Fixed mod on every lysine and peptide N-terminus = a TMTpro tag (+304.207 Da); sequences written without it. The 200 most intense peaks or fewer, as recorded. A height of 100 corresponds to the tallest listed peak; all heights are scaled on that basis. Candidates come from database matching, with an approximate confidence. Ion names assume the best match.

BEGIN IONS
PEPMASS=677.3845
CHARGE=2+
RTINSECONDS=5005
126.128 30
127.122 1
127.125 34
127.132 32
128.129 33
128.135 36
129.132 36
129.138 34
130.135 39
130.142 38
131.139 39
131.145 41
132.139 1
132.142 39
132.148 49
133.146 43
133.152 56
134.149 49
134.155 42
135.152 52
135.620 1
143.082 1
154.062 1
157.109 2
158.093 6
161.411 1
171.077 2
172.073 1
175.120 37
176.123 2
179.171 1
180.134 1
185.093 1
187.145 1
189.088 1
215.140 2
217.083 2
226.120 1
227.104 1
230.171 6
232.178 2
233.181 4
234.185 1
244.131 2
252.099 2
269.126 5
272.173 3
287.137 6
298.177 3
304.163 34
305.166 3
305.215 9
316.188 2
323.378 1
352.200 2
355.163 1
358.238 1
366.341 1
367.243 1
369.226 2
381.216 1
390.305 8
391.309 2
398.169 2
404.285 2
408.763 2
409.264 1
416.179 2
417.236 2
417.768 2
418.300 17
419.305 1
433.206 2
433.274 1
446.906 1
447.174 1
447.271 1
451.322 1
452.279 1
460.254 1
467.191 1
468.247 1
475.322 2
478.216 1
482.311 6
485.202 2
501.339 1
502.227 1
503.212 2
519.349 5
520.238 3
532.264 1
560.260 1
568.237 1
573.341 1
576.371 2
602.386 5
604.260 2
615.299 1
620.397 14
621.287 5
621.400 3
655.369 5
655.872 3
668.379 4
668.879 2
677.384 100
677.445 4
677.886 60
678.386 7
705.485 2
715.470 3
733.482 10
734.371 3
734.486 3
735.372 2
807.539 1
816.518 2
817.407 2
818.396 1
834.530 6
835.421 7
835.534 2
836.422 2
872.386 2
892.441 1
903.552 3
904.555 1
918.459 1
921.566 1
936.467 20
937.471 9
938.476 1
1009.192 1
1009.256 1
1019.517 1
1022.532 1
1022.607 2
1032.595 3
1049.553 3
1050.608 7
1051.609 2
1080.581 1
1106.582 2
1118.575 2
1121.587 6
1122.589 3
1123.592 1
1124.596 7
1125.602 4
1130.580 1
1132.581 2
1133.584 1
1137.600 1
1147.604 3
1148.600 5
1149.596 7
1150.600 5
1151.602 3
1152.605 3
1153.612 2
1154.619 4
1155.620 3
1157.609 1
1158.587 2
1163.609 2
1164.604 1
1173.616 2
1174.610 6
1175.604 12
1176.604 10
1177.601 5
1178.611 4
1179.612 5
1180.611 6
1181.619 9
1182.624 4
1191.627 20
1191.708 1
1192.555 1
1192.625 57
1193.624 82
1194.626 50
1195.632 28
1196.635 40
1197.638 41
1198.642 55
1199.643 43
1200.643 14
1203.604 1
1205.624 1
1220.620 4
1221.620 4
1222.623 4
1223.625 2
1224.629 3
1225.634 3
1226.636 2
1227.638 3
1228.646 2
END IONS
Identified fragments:
| m/z | ion |
|---|---|
| 175.12 | y(1) |
| 304.16 | y(2) |
| 433.21 | y(3) |
| 520.24 | y(4) |
| 621.29 | y(5) |
| 734.37 | y(6) |
| 835.42 | y(7) |
| 936.47 | y(8) |
| 418.30 | b(1) |
| 519.35 | b(2) |
| 620.40 | b(3) |
| 733.48 | b(4) |
| 834.53 | b(5) |
| 921.57 | b(6) |
| 1050.61 | b(7) |
| 157.11 | y(1)-H2O |
| 158.09 | y(1)-NH3 |
| 287.14 | y(2)-NH3 |
| 416.18 | y(3)-NH3 |
| 502.23 | y(4)-H2O |
| 503.21 | y(4)-NH3 |
| 604.26 | y(5)-NH3 |
| 817.41 | y(7)-H2O |
| 818.40 | y(7)-NH3 |
| 918.46 | y(8)-H2O |
| 501.34 | b(2)-H2O |
| 602.39 | b(3)-H2O |
| 715.47 | b(4)-H2O |
| 816.52 | b(5)-H2O |
| 903.55 | b(6)-H2O |
| 1032.60 | b(7)-H2O |
| 390.31 | a(1) |
| 705.49 | a(4) |
| 1022.61 | a(7) |
| 668.38 | precursor-H2O++ |
| 677.38 | precursor++ |
| 298.18 | internal TTL-H2O |
| 316.19 | internal TTL |
| 417.24 | internal TTLT |
| 447.17 | internal TSEE |
| 305.22 | intact tag |
| 126.13 | reporter ion |
| 127.12 | reporter ion |
| 127.13 | reporter ion |
| 127.13 | reporter ion |
| 128.13 | reporter ion |
| 128.14 | reporter ion |
| 129.13 | reporter ion |
| 129.14 | reporter ion |
| 130.14 | reporter ion |
| 130.14 | reporter ion |
| 131.14 | reporter ion |
| 131.15 | reporter ion |
| 132.14 | reporter ion |
| 132.14 | reporter ion |
| 132.15 | reporter ion |
| 133.15 | reporter ion |
| 133.15 | reporter ion |
| 134.15 | reporter ion |
| 134.16 | reporter ion |
| 135.15 | reporter ion |
| 176.12 | y(1) isotope |
| 305.17 | y(2) isotope |
| 391.31 | a(1) isotope |
| 419.31 | b(1) isotope |
| 621.40 | b(3) isotope |
| 668.88 | precursor-H2O++ isotope |
| 677.89 | precursor++ isotope |
| 678.39 | precursor++ 2nd isotope |
| 734.49 | b(4) isotope |
| 735.37 | y(6) isotope |
| 835.53 | b(5) isotope |
| 836.42 | y(7) isotope |
| 904.56 | b(6)-H2O isotope |
| 937.47 | y(8) isotope |
| 938.48 | y(8) 2nd isotope |
| 1051.61 | b(7) isotope |
Leading candidate: ITTLTSEER (99%)
Theoretical neutral mass: 1352.7472 Da
Matched intensity: 62%
Organism: Mus musculus
Observed mass: 1352.754 Da
Order not fixed by the main ion series: none

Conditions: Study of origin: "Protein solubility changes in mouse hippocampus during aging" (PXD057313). Biological source: Mus musculus. Conditions of this sample: run type: fraction series; material: hippocampus; fraction: 40. Peptides were produced with trypsin as the protease. MS/MS on Orbitrap Exploris 480, fragmentation by HCD.